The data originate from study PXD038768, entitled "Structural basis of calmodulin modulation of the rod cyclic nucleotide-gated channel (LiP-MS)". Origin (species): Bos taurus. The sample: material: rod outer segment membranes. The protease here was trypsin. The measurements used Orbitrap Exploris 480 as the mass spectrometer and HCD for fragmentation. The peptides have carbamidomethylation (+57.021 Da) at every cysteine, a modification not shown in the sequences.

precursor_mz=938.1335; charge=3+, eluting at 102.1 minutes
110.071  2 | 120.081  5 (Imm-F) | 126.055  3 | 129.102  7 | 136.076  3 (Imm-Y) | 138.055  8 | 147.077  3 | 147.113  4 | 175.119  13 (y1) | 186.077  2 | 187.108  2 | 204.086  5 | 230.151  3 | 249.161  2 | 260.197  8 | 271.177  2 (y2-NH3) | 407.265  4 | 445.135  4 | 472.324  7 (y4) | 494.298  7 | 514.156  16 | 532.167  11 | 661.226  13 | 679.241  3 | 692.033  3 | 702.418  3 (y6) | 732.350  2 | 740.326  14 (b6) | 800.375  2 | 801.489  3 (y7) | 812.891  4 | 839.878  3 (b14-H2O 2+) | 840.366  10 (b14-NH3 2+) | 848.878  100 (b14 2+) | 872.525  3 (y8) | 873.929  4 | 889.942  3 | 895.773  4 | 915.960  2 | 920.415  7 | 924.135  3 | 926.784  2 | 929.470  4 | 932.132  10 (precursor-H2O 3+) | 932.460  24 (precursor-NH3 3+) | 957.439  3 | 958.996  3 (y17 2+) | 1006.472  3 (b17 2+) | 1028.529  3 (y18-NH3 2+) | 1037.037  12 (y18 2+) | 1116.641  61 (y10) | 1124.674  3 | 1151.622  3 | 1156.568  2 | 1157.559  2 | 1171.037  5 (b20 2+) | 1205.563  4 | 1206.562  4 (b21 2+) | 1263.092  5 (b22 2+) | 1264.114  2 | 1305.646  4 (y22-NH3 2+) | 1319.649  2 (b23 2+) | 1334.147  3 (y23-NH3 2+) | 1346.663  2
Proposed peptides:
* KGYFEDRRPSANCDPFAVTEALIR (probable, 90%)
Calculated mass: 2811.3762 Da
Precursor error: +0.9 ppm
Matched intensity: 64%
Bonds covered: 10 of 23
Taxon: Bos taurus
Precursor neutral mass: 2811.379 Da